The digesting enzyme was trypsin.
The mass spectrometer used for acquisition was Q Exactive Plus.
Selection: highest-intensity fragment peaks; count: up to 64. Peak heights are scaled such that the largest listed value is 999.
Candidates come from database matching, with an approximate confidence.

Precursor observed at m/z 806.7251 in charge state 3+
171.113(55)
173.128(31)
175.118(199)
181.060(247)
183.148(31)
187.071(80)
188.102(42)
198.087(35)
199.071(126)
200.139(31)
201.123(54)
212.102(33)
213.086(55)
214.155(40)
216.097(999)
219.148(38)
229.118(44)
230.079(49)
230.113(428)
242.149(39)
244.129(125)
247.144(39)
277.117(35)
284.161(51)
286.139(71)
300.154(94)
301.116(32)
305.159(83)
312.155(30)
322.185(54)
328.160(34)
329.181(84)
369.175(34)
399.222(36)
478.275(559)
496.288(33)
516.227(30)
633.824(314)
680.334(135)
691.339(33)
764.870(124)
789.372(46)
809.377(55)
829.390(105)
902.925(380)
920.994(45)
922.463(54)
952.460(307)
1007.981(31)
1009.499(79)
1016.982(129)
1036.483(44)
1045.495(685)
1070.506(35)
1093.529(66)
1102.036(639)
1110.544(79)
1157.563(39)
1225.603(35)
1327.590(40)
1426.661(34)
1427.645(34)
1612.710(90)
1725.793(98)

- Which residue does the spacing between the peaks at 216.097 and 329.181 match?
  The difference is 113.084, which corresponds to leucine or isoleucine (L/I), residue mass 113.084.

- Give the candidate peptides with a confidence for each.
  SQLGEVFEFDRTSLESDGVFR
ID confidence: 0.99

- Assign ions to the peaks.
  171.11  LG internal
173.13  SL-CO internal
175.12  y1+
187.07  GE internal
188.10  a2+
198.09  b2-H2O+
199.07  b2-NH3+
201.12  SL internal
214.16  QL-CO internal
216.10  b2+
219.15  VF-CO internal
229.12  EV internal
242.15  QL internal
247.14  VF internal
277.12  FE internal
286.14  GEV internal
300.15  LGE internal
305.16  y2-NH3+
312.16  b3-NH3+
322.19  y2+
329.18  b3+
369.18  b4-NH3+
399.22  LGEV internal
478.28  y4+
633.82  y11++
680.33  y6+
691.34  y12++
764.87  y13++
809.38  y7+
829.39  y14++
902.93  y15++
922.46  y8+
952.46  y16++
1007.98  y17-H2O++
1009.50  y9+
1016.98  y17++
1036.48  y18-H2O++
1045.50  y18++
1102.04  y19++
1110.54  y10+

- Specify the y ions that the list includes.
  y1, y2, y4, y6, y7, y8, y9, y10, y11, y12, y13, y14, y15, y16, y17, y18 and y19.

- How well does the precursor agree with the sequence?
  Calculation gives m/z 806.7239, hence an error of +1.5 ppm.

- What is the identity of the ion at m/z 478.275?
  m/z 478.275, ion y4+, the last 4 residues (GVFR), charge 1+.